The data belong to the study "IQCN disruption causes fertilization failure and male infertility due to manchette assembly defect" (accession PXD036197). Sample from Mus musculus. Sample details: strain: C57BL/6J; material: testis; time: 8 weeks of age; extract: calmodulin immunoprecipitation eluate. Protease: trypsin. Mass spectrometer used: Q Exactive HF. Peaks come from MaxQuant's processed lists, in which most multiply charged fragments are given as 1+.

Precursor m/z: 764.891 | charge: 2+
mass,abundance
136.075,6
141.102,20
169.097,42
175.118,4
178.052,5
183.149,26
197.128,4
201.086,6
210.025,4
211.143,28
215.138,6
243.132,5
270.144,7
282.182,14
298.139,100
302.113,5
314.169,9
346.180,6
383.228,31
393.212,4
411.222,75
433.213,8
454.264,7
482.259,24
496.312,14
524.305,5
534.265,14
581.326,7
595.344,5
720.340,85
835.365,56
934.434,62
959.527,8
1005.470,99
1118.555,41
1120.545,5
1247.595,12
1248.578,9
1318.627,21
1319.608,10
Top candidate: LPAEIAVDWTSNGR
Match confidence: 99%
Runners-up: none in contention
Mods: none
Matched intensity: 93%
Bonds covered: 11 of 13
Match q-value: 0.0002
Measured neutral mass: 1527.767 Da
Ion assignments: 141.102: internal PA-CO; 169.097: internal PA; 175.118: y1+; 183.149: a2+; 201.086: internal AE; 211.143: b2+; 215.138: internal EI-CO; 243.132: internal EI; 282.182: b3+; 298.139: internal PAE; 302.113: internal DW; 314.169: internal AEI; 346.180: y3+; 383.228: a4+; 393.212: b4-H2O+; 411.222: b4+; 433.213: y4+; 482.259: internal PAEIA; 496.312: a5+; 524.305: b5+; 534.265: y5+; 581.326: internal PAEIAV; 595.344: b6+; 720.340: y6+; 835.365: y7+; 934.434: y8+; 1005.470: y9+; 1118.555: y10+; 1247.595: y11+; 1318.627: y12+